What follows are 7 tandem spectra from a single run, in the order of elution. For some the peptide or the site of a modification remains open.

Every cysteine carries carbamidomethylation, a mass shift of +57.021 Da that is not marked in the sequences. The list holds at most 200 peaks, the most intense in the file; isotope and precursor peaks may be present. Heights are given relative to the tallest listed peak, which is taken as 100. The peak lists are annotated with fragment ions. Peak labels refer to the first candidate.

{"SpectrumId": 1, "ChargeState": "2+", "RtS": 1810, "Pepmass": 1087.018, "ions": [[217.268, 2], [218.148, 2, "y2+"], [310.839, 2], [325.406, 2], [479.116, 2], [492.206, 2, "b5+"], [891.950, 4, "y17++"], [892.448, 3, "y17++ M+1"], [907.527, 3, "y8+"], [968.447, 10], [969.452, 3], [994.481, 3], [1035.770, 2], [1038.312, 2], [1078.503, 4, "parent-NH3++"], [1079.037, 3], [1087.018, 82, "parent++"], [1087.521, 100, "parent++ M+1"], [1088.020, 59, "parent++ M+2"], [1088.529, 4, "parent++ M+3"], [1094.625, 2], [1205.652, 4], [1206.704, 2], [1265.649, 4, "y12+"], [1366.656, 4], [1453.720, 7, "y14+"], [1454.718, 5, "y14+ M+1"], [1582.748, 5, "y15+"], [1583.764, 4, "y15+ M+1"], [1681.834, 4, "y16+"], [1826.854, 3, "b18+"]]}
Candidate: GEGFTVESTGDADKGYVLQ(+0.98)AK (fairly confident, 85%)
Modifications: deamidation on Q19 | Species: Ferrimicrobium acidiphilum | Precursor neutral mass: 2172.021 Da

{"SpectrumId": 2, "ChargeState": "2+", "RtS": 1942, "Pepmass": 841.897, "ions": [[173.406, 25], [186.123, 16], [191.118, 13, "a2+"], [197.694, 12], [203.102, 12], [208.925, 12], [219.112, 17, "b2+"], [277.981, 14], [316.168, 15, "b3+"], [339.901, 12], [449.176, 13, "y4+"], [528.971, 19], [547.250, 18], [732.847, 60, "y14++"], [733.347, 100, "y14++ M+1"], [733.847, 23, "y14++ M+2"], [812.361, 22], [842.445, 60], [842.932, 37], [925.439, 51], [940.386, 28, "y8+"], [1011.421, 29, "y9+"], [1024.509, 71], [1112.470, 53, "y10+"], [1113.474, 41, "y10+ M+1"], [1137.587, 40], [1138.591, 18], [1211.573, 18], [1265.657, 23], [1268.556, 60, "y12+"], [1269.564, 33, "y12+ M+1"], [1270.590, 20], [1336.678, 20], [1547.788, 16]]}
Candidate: AFPVGVTAGDRYPDMS (fairly confident, 90%)
Modifications: none | Species: Ferrimicrobium acidiphilum | Precursor neutral mass: 1681.779 Da

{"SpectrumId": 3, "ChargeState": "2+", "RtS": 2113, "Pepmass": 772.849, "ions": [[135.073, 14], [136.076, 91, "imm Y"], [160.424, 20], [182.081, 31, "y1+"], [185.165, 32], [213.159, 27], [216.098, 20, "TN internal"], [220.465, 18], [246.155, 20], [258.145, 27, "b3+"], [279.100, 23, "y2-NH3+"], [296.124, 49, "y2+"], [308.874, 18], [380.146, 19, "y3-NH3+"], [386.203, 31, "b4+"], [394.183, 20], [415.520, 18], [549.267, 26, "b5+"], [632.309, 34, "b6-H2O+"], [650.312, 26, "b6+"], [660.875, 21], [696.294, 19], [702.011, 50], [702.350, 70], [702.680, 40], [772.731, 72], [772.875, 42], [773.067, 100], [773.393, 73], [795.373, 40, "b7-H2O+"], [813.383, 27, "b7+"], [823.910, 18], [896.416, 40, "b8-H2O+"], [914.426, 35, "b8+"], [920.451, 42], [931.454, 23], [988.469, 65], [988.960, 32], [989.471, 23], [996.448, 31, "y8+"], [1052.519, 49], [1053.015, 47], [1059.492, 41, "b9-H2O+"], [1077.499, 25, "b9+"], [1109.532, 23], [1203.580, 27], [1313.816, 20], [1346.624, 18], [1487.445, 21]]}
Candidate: SGLQYTYTYATNY (confident, 99%)
Modifications: none | Species: Ferrimicrobium acidiphilum | Precursor neutral mass: 1543.683 Da

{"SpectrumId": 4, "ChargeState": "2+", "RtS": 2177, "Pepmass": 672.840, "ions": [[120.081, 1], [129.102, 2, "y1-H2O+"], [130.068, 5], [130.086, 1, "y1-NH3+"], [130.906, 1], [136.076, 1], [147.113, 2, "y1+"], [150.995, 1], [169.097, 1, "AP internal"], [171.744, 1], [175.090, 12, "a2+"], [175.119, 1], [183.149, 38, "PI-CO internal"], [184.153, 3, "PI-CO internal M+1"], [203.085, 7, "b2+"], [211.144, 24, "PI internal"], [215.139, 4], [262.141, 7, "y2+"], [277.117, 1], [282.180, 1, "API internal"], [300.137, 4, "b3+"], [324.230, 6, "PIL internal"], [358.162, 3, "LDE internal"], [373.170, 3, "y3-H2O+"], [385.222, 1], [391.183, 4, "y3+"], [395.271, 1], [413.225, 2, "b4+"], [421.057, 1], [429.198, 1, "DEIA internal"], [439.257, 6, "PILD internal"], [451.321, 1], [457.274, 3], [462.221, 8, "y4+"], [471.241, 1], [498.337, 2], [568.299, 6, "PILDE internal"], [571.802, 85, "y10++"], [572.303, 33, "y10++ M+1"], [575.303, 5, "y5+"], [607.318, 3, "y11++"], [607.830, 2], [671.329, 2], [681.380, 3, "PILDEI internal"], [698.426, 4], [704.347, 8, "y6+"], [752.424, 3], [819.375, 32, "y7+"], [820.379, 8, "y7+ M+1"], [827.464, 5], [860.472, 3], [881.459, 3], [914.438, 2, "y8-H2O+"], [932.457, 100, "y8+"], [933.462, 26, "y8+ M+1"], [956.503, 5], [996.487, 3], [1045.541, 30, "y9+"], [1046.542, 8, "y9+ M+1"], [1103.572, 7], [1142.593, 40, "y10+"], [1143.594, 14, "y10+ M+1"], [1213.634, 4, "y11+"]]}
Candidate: MAPILDEIAEDK (confident, 99%)
Modifications: none | Species: Ferrimicrobium acidiphilum | Precursor neutral mass: 1343.665 Da

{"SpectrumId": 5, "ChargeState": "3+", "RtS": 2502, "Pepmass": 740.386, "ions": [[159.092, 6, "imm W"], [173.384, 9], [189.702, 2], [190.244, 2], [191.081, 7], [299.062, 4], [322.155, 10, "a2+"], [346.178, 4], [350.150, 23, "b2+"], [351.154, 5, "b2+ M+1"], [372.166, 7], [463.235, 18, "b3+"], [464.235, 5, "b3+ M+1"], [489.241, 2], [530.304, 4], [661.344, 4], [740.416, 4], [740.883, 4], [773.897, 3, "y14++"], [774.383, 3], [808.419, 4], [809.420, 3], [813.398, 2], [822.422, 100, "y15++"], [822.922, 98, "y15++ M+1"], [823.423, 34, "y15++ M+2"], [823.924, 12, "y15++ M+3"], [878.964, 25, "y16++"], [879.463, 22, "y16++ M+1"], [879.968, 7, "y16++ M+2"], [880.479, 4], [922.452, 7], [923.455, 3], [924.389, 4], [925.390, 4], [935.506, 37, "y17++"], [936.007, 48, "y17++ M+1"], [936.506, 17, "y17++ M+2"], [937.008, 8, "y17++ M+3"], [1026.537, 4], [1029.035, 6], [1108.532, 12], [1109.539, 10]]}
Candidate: YWLLPSSGELGAPICFRPR (tentative, 60%)
Precursor neutral mass: 2218.136 Da

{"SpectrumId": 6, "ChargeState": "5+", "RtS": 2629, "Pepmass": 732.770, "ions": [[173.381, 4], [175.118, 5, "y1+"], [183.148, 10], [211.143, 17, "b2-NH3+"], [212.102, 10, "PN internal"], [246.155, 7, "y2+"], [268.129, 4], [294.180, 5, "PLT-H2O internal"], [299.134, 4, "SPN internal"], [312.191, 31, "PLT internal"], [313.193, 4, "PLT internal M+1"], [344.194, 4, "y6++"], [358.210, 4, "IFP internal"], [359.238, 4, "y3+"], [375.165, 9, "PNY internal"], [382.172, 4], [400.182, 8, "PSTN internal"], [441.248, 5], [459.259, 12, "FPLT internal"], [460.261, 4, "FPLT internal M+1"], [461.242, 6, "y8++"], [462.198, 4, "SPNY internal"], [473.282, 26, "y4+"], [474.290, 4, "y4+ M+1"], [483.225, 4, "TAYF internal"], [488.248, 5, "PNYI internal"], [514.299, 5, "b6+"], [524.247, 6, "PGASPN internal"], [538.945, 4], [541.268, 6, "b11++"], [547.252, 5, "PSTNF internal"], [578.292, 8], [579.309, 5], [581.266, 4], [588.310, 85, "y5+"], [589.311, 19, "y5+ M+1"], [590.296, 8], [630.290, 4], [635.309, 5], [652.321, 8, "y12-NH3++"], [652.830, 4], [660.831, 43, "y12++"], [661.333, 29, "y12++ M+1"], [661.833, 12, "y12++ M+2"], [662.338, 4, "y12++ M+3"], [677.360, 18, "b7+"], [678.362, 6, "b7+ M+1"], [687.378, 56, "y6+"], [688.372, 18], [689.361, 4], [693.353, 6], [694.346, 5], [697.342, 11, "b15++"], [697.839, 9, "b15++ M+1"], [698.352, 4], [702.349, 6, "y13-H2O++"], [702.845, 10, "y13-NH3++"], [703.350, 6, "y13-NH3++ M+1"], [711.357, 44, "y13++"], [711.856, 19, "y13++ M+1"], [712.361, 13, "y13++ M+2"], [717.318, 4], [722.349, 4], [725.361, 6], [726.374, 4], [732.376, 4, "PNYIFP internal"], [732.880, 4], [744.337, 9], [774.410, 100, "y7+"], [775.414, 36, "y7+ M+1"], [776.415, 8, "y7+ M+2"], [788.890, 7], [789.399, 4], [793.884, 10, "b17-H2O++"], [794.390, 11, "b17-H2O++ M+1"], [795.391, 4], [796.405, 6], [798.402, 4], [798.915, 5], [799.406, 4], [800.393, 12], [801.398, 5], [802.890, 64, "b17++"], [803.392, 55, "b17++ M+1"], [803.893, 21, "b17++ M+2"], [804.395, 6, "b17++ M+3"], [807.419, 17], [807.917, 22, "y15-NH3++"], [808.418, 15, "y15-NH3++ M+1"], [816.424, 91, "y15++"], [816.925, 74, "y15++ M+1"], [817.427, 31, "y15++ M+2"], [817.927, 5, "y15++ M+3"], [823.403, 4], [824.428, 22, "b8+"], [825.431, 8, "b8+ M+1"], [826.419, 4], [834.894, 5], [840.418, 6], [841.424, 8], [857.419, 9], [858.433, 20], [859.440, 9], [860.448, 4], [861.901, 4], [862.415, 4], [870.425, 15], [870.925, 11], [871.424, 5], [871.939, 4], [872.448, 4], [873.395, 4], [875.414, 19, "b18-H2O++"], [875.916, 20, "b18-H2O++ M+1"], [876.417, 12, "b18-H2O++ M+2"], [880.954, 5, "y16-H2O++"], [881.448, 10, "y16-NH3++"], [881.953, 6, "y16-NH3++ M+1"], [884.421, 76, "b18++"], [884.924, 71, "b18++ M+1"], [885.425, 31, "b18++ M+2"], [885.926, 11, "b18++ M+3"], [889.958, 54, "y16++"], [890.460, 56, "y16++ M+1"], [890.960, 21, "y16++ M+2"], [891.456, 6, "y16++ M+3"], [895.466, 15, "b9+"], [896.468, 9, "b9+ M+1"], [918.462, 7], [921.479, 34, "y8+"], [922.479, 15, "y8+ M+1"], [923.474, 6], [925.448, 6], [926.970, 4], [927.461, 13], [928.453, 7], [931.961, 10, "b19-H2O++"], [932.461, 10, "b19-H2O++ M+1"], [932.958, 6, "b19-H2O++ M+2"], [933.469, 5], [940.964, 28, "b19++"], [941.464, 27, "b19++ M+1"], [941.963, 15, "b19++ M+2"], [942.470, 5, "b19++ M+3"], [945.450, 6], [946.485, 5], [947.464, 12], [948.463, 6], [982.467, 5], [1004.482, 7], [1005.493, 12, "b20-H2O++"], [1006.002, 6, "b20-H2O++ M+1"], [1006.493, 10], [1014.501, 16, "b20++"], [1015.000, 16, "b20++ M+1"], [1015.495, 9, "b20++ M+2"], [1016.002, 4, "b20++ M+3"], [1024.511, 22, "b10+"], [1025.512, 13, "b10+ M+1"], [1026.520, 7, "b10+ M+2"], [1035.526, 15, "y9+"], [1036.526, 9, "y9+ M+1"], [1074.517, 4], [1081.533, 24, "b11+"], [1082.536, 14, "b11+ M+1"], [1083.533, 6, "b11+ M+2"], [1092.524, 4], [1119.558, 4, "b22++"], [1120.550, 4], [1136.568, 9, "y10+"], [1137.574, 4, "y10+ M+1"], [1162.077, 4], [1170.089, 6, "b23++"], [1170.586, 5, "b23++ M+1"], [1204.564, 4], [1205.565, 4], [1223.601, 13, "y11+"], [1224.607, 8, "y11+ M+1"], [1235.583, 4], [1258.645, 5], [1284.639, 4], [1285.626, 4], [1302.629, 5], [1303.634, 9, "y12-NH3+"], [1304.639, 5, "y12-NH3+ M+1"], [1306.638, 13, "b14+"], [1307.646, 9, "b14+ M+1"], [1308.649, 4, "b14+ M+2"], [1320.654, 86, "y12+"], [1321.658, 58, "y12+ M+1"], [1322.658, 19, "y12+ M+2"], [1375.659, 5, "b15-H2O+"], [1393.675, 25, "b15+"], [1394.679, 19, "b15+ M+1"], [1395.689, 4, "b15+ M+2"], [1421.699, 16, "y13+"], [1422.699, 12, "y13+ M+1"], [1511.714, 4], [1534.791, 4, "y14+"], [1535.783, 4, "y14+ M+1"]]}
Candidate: VKGGTAYFAEGPGASPNYIFPLTPSTNFSVDNLAR isolated at M+1 (confident, 99%)
Modifications: none | Species: Ferrimicrobium acidiphilum | Precursor neutral mass: 3658.814 Da (M+1 peak)

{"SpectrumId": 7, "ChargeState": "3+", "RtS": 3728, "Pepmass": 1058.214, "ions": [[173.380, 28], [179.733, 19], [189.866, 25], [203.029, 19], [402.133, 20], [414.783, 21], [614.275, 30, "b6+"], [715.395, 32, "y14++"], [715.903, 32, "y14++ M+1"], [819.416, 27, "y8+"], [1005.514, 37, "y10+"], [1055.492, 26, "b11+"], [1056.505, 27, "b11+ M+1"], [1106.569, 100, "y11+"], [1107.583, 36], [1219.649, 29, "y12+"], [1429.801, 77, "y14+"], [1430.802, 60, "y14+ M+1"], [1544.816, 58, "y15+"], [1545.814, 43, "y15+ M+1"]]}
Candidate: DLADQAIDAAASISATLDPLITSVNELGGTTK isolated at M+1 (fairly confident, 90%)
Modifications: none | Species: Ferrimicrobium acidiphilum | Precursor neutral mass: 3171.620 Da (M+1 peak)

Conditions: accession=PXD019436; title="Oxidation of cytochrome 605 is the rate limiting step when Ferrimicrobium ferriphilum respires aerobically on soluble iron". Sample origin: Ferrimicrobium acidiphilum DSM 19497. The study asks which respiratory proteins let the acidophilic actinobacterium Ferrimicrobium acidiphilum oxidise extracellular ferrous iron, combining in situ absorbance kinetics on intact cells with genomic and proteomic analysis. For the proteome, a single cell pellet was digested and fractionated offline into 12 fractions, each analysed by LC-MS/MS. The sample: strain: DSM 19497; material: cells. Digestion: trypsin. Instrument = Orbitrap Fusion; fragmentation = HCD.